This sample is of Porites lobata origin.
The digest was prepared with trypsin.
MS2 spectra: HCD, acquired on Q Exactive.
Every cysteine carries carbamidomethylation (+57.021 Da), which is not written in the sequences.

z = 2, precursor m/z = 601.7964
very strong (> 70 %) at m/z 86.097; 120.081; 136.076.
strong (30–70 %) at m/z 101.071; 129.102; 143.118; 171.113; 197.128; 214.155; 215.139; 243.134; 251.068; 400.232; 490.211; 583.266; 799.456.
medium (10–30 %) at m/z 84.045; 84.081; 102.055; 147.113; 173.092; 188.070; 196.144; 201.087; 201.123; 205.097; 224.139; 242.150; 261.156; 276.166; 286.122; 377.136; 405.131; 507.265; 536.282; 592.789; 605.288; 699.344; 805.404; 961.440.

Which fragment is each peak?
- 147.113: y1
- 261.156: y2
- 536.282: y4
- 699.344: y5
- 961.440: y7
- 242.150: b2
- 129.102: y1-H2O
- 224.139: b2-H2O
- 101.071: a1
- 214.155: a2
- 592.789: prec-H2O^2
- 84.045: immonium Q-NH3
- 84.081: immonium K-NH3
- 86.097: immonium L/I
- 120.081: immonium F
- 136.076: immonium Y

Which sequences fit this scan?
QLFDYFQNK (confident, 99%)